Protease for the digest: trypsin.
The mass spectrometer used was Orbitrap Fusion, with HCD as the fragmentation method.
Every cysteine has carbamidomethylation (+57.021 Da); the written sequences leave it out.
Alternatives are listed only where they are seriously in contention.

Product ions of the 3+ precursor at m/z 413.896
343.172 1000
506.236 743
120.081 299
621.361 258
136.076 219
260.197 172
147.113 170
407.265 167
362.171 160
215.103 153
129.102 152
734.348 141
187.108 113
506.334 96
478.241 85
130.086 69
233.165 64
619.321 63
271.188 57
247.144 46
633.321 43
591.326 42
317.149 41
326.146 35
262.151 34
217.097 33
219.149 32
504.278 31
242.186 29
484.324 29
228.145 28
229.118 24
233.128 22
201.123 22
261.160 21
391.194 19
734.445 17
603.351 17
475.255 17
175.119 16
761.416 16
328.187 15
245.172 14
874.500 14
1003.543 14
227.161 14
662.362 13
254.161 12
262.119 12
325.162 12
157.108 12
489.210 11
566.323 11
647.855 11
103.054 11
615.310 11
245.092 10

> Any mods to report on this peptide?
None.

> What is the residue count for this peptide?
The peptide has 10 residues.

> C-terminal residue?
Lysine [K].

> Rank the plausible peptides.
RADYLDVFLK
Estimated probability: 0.99

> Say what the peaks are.
147.113 y1, 260.197 y2, 407.265 y3, 506.334 y4, 621.361 y5, 734.445 y6, 228.145 b2, 343.172 b3, 506.236 b4, 619.321 b5, 734.348 b6, 129.102 y1-H2O, 130.086 y1-NH3, 242.186 y2-H2O, 603.351 y5-H2O, 325.162 b3-H2O, 326.146 b3-NH3, 489.210 b4-NH3, 478.241 a4, 591.326 a5, 187.108 int DV-CO, 201.123 int LD-CO, 215.103 int DV, 219.149 int VF-CO, 229.118 int LD, 233.165 int FL-CO, 247.144 int VF, 261.160 int FL, 328.187 int LDV, 362.171 int DVF, 475.255 int LDVF, 120.081 immonium F, 136.076 immonium Y

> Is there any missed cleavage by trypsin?
1 left uncut: after R1.

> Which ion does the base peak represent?
The ion at m/z 343.172 is b3, corresponding to the first 3 residues (RAD), charge 1+.

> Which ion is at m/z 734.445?
m/z 734.445, ion y6, the last 6 residues (LDVFLK), charge 1+.

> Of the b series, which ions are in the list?
b2, b3, b4, b5 and b6.